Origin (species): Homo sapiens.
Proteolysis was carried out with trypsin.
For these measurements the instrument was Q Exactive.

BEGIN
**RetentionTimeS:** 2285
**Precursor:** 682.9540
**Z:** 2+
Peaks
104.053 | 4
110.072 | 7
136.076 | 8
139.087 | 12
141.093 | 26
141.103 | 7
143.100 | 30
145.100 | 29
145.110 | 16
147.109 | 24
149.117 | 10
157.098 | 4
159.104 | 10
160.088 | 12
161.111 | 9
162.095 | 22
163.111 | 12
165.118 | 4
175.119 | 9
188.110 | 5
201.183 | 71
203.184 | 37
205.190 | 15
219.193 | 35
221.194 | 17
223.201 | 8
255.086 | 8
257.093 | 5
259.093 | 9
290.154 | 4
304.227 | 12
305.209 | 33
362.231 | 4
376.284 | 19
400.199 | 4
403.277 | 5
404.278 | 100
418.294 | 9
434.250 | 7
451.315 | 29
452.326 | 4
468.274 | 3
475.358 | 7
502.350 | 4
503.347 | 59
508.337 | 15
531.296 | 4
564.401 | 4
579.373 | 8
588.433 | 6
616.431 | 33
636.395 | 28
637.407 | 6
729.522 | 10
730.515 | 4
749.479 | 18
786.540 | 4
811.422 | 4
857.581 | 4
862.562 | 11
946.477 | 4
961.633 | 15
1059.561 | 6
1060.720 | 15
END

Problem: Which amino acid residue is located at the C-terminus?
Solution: Lysine, symbol K.

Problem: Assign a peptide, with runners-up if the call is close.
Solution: (itraq8)-VVIIGAGK(itraq8) - 0.99

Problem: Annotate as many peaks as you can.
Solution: 404.278: b(1), 503.347: b(2), 616.431: b(3), 305.209: cleaved tag, 451.315: y(1), 636.395: y(4), 376.284: a(1), 749.479: y(5), 508.337: y(2), 961.633: y(7), 862.562: y(6), 729.522: b(4), 579.373: y(3), 475.358: a(2), 588.433: a(3), 786.540: b(5), 857.581: b(6)